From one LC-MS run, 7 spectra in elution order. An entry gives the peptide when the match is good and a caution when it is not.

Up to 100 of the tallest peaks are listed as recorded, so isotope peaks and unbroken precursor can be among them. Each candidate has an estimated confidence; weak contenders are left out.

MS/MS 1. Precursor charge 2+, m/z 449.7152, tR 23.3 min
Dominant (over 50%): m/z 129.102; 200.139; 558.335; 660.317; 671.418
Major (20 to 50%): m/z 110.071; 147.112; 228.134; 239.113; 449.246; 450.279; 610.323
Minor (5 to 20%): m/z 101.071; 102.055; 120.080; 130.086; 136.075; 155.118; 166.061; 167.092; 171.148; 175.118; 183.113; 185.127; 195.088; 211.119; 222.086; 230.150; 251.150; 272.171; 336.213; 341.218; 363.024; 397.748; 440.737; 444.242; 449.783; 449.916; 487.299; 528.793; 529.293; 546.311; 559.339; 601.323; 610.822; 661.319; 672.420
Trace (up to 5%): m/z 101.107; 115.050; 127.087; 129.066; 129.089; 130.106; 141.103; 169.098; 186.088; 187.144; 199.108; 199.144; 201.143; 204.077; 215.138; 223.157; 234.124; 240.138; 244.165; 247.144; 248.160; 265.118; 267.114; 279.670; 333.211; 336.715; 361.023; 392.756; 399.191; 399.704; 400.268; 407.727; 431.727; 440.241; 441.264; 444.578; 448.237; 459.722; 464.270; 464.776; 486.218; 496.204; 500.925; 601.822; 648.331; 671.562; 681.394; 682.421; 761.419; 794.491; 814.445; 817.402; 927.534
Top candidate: THPDDSVK
Chance of being right: 0.98
Chemical formula: C37H59N11O15; Calculated monoisotopic mass: 897.4192 Da; Mass error: -3.7 ppm; Bonds covered: 4 of 7; Precursor neutral mass: 897.416 Da
Matched peaks: imm(K) at 101.107 | imm(H) at 110.071 | y_1-H2O at 129.102 | y_1-NH3 at 130.086 | y_1-H2O+i at 130.106 | y_1 at 147.112 | a_2 at 211.119 | b_2 at 239.113 | y_3 at 333.211 | y_7^2 at 399.191 | y_6 at 660.317 | y_6+i at 661.319

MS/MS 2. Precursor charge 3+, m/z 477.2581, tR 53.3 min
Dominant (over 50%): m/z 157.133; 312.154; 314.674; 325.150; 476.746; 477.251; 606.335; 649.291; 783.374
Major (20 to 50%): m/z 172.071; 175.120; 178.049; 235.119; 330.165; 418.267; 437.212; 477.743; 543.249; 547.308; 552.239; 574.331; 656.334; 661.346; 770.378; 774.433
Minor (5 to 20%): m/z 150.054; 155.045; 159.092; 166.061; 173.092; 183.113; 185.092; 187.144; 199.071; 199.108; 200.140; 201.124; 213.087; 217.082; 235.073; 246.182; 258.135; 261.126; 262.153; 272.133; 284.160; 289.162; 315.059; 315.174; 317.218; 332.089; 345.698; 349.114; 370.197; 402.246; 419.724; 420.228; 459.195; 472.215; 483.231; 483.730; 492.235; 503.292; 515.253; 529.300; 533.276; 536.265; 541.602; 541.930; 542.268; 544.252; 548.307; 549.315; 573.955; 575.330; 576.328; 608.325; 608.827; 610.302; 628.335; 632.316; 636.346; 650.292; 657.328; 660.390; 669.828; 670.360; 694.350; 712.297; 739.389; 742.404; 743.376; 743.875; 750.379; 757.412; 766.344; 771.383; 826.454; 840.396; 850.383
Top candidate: AERDALNIETAVK
Chance of being right: 0.99
Chemical formula: C60H104N18O22; Calculated monoisotopic mass: 1428.7573 Da; Mass error: -3.3 ppm; Bonds covered: 8 of 12; Precursor neutral mass: 1428.752 Da
Matched peaks: a_2 at 173.092 | y_4-NH3^2 at 201.124 | y_2 at 246.182 | b_5^2 at 272.133 | y_3 at 317.218 | y_4 at 418.267 | b_4 at 472.215 | a_5 at 515.253 | y_5-H2O at 529.300 | b_5 at 543.249 | b_5+i at 544.252 | y_5 at 547.308 | y_5+i at 548.307 | y_11-H2O^2 at 606.335 | b_6 at 656.334 | y_6 at 660.390 | y_7-NH3 at 757.412 | b_7 at 770.378 | b_7+i at 771.383 | y_7 at 774.433

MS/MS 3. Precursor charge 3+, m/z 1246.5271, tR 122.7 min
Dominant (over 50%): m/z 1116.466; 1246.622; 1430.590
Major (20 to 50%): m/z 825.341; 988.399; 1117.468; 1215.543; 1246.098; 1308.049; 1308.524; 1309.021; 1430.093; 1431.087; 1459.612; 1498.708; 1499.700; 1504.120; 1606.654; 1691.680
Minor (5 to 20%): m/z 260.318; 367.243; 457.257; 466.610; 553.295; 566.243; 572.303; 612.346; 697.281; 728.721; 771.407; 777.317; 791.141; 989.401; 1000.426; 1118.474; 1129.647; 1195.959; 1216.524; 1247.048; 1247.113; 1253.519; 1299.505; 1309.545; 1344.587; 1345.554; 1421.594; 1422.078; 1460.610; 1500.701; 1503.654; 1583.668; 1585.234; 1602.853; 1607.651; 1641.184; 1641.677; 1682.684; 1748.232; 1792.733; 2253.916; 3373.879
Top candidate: LEITNC[+57.0215]FPFPQ[+0.9840]HTEDDADFDEVQYQMEMMR
Chance of being right: 0.35
Precursor neutral mass: 3736.559 Da
Matched peaks: b_4 at 457.257 | b_5-H2O at 553.295 | y_4 at 566.243 | y_5 at 697.281 | y_6 at 825.341 | y_7 at 988.399 | y_7+i at 989.401 | b_17-NH3^2 at 1000.426 | y_8 at 1116.466 | y_8+i at 1117.468 | y_8+2i at 1118.474 | y_9 at 1215.543 | b_21-NH3^2 at 1253.519 | y_21-H2O^2 at 1299.505 | y_21^2 at 1308.524 | y_21^2+i at 1309.021 | y_10 at 1344.587 | y_23-H2O^2 at 1421.594 | y_23-NH3^2 at 1422.078 | y_23^2 at 1430.590 | y_23^2+i at 1431.087 | y_11 at 1459.612 | y_11+i at 1460.610 | y_24^2 at 1504.120 | y_12 at 1606.654 | y_12+i at 1607.651 | y_26^2 at 1641.184 | y_26^2+i at 1641.677 | y_27-H2O^2 at 1682.684 | y_27^2 at 1691.680 | y_28^2 at 1748.232 | y_14 at 1792.733

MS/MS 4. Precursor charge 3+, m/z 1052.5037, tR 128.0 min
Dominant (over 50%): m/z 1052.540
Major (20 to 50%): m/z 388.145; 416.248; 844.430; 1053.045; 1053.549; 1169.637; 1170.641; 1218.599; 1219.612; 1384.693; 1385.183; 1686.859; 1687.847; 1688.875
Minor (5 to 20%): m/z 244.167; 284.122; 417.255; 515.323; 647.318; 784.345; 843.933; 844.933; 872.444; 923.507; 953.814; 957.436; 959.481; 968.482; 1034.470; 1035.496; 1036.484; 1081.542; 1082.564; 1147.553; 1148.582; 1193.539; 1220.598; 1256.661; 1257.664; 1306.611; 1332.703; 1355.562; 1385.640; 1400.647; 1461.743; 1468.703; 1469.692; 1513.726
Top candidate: no reliable match
Precursor neutral mass: 3154.489 Da

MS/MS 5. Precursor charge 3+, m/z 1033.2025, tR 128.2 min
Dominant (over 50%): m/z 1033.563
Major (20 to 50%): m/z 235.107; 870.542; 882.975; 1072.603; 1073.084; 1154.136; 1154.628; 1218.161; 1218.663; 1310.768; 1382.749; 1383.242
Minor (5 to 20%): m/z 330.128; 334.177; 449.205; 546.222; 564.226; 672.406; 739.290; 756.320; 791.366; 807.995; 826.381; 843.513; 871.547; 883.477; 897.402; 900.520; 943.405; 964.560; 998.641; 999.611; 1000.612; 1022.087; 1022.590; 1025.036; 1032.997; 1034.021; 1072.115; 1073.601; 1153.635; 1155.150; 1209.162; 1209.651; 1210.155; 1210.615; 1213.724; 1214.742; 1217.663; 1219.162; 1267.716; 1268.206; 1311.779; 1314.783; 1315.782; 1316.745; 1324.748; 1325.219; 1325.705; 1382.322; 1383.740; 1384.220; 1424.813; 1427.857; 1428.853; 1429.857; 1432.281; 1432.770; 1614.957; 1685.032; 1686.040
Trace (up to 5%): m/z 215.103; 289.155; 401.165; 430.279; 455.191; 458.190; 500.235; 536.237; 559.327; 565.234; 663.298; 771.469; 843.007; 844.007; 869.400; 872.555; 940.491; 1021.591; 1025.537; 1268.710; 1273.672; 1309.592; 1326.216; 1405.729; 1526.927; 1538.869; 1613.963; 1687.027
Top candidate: YAVDDVQYTDEIASVLTSQKPSALLTLR via the M+1 peak
Chance of being right: 0.30
Precursor neutral mass: 3096.586 Da (M+1 peak)
Matched peaks: b_2 at 235.107 | int(VDD) at 330.128 | b_3 at 334.177 | int(AVDD) at 401.165 | b_4 at 449.205 | int(DDVQ) at 458.190 | a_5 at 536.237 | b_5-H2O at 546.222 | b_5 at 564.226 | b_5+i at 565.234 | b_6 at 663.298 | b_7 at 791.366 | y_16^2 at 843.007 | y_16^2+i at 843.513 | y_16^2+2i at 844.007 | y_8 at 870.542 | y_8+i at 871.547 | y_8+2i at 872.555 | y_9 at 998.641 | y_19^2 at 1021.591 | y_19^2+i at 1022.087 | y_19^2+2i at 1022.590 | y_20^2 at 1072.115 | y_21^2 at 1153.635 | y_21^2+i at 1154.136 | y_21^2+2i at 1154.628 | y_22-NH3^2 at 1209.162 | y_11 at 1213.724 | y_22^2 at 1217.663 | y_22^2+i at 1218.161 | y_22^2+2i at 1218.663 | y_22^2+3i at 1219.162 | y_12 at 1314.783 | y_12+i at 1315.782 | y_13 at 1427.857 | y_13+i at 1428.853 | y_13+2i at 1429.857 | y_14 at 1526.927 | y_15 at 1613.963 | y_15+i at 1614.957

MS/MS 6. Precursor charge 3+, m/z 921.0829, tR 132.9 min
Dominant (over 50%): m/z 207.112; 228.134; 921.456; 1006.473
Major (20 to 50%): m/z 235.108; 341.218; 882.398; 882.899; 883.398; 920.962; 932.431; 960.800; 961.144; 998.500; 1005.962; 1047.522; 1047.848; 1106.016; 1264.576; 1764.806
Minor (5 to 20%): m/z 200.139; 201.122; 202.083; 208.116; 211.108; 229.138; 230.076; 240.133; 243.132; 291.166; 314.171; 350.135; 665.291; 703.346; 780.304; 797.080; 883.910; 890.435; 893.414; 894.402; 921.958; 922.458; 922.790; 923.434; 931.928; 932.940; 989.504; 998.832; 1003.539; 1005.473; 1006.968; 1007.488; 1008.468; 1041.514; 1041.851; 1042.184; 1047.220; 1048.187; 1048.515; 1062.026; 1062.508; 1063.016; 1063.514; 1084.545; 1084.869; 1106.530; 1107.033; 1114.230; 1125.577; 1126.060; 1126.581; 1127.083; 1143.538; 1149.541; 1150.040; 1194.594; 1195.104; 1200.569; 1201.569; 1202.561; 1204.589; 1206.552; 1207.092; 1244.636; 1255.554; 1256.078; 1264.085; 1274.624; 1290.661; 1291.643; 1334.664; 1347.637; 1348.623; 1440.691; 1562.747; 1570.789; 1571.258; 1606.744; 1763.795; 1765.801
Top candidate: no reliable match
Precursor neutral mass: 2760.227 Da

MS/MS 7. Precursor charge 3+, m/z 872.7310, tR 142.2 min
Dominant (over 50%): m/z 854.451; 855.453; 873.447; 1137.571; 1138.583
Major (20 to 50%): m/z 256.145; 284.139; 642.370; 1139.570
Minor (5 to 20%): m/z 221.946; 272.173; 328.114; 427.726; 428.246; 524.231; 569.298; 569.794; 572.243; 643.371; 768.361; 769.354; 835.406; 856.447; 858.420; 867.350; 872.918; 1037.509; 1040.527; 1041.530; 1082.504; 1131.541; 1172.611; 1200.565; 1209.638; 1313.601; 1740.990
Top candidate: DGFGMDPFPDDLTAPWPDWALPR
Chance of being right: 0.90
Chemical formula: C122H166N28O35S; Calculated monoisotopic mass: 2615.1791 Da; Mass error: -3.0 ppm; Bonds covered: 6 of 22; From protein: Heat shock protein beta-8 (Hspb8, G3GU64); Organism: Cricetulus griseus; Precursor neutral mass: 2615.171 Da
Matched peaks: int(PW-CO) at 256.145 | y_2 at 272.173 | int(PW) at 284.139 | int(PDD) at 328.114 | y_7^2 at 427.726 | y_9^2 at 569.298 | y_5 at 642.370 | y_5+i at 643.371 | y_7 at 854.451 | y_7+i at 855.453 | b_8 at 867.350 | y_8 at 1040.527 | y_8+i at 1041.530 | y_9 at 1137.571 | y_9+i at 1138.583

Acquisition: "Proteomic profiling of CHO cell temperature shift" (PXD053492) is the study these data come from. The sample derives from Cricetulus griseus. Sample conditions: strain: CHO-K1 (monoclonal antibody producing); material: cells; medium: SFM-II; treatment: temperature shift to 31 °C. Proteins were proteolysed with trypsin. Precursors were fragmented using HCD; instrument: Orbitrap Eclipse.